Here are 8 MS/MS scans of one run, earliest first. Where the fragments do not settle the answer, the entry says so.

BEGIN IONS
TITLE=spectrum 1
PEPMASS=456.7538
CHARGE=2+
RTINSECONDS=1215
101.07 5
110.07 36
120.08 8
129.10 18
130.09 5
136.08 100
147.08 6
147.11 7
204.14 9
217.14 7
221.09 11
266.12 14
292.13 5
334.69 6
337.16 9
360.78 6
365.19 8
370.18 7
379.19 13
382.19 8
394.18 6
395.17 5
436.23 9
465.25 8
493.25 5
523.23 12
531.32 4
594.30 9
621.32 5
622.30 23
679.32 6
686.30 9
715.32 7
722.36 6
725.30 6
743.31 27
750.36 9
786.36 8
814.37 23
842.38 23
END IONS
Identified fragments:
y1 +K 147.11
y2 +G 204.14
y5 +LVD 531.32
y6++ +H 334.69
b3 +IMH 382.19
y1-H2O 129.10
y1-NH3 130.09
a2 217.14
imm. H 110.07
Leading candidate: IMHLVDGK (confidence 55%)
Observed mass: 911.493 Da

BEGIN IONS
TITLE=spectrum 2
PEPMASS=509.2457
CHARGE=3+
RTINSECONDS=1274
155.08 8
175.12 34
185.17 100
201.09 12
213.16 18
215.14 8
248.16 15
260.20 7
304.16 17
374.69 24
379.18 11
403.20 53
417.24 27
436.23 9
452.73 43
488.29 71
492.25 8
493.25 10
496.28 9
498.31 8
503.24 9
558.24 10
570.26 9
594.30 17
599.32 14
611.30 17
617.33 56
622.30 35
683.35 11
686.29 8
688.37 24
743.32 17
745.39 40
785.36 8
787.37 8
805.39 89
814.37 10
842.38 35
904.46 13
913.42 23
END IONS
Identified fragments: nothing assigned
Leading candidate: no confident match
Observed mass: 1524.715 Da

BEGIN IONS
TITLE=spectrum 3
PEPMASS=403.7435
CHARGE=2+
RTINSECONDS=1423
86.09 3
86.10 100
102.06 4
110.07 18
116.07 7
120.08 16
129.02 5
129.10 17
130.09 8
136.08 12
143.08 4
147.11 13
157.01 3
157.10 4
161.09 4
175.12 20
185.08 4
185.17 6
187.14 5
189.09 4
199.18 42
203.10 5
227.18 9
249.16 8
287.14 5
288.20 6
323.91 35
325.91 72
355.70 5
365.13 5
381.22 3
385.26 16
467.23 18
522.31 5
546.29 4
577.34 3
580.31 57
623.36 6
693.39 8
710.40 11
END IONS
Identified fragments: nothing assigned
Leading candidate: unassigned
Observed mass: 805.472 Da

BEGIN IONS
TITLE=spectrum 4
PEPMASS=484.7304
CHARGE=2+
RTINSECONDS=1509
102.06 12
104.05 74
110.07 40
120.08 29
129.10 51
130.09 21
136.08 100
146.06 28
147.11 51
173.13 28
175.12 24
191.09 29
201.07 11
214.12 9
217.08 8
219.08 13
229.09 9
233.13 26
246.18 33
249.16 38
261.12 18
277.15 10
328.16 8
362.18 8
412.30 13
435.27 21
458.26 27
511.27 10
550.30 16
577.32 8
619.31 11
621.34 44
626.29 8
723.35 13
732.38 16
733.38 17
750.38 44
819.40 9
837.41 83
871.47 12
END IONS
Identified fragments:
y1 +K 147.11
y5 621.34
y6 +E 750.38
y7 +S 837.41
b2 +MS 219.08
y1-H2O 129.10
y1-NH3 130.09
y7-H2O 819.40
b2-H2O 201.07
a2 191.09
imm. E 102.06
imm. M 104.05
Leading candidate: MSEVSC(+57.02)KK (confidence 80%)
Observed mass: 967.446 Da

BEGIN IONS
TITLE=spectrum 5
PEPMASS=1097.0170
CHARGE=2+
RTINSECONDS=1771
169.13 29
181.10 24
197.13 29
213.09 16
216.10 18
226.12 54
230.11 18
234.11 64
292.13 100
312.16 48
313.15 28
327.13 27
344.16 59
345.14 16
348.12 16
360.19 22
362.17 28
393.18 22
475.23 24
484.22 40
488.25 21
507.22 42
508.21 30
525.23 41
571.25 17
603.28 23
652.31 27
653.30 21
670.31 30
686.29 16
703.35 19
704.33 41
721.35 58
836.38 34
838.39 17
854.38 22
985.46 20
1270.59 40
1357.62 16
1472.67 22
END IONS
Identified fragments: nothing assigned
Leading candidate: unassigned
Observed mass: 2192.019 Da

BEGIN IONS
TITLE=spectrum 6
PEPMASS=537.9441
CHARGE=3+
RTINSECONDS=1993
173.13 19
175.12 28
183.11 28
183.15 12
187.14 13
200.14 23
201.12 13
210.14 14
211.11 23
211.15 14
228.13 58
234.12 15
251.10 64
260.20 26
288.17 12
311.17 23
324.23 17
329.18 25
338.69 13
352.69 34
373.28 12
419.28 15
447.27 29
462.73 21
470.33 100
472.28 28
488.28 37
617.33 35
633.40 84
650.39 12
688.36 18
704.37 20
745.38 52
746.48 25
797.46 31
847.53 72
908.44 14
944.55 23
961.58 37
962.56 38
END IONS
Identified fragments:
y1 +R 175.12
y5++ 288.17
y6++ +T 338.69
b2 +LS 201.12
b2-H2O 183.11
a2 173.13
Leading candidate: LSSSMIPGYTGFVPR (confidence 25%)
Observed mass: 1610.810 Da
Looks chimeric with: INTIYPLLK/2 at m/z 537.83, with b2 228.13, y2 260.20, b3 329.18, y3 373.28, y4 470.33, y5 633.40, y6 746.48, y7 847.53, y8 961.58

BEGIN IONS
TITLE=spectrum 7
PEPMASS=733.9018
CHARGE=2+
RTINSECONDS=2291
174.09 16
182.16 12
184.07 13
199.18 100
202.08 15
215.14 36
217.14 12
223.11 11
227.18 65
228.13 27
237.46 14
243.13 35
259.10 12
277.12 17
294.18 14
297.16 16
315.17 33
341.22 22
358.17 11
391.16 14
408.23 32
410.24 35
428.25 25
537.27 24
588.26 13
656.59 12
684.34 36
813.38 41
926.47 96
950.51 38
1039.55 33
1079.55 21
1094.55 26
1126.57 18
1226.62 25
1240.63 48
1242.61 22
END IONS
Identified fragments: nothing assigned
Leading candidate: unassigned
Observed mass: 1465.789 Da

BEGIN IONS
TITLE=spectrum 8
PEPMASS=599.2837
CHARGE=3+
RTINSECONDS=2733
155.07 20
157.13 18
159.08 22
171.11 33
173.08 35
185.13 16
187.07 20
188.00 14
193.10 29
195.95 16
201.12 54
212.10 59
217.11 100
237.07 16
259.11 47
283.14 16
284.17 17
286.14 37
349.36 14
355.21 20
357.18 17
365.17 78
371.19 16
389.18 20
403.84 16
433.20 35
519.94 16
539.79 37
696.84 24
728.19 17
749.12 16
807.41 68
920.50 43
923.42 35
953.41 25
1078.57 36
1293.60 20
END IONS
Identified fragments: nothing assigned
Leading candidate: no reliable match
Observed mass: 1794.829 Da
Several fragments fit a peptide of similar m/z: VADALTNAVAHVDDMPNALSALSDLHAHK/5 at m/z 600.11, with b2 171.11, y2 284.17, b3 286.14, y3 355.21, b4 357.18, y7 807.41, y10 1078.57

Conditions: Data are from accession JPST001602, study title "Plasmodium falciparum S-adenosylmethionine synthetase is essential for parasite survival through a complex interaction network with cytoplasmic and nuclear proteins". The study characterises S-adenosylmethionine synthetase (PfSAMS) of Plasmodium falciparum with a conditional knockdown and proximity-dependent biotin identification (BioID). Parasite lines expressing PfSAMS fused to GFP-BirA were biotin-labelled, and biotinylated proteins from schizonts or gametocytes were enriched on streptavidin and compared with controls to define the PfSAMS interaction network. The sample: organism: Plasmodium falciparum; strain: NF54; extract: streptavidin pull-down of biotinylated proteins; method: nanoLC-MS/MS Orbitrap Exploris 480 DDA positive mode. The digest was prepared with trypsin. The peptide ions were fragmented by HCD.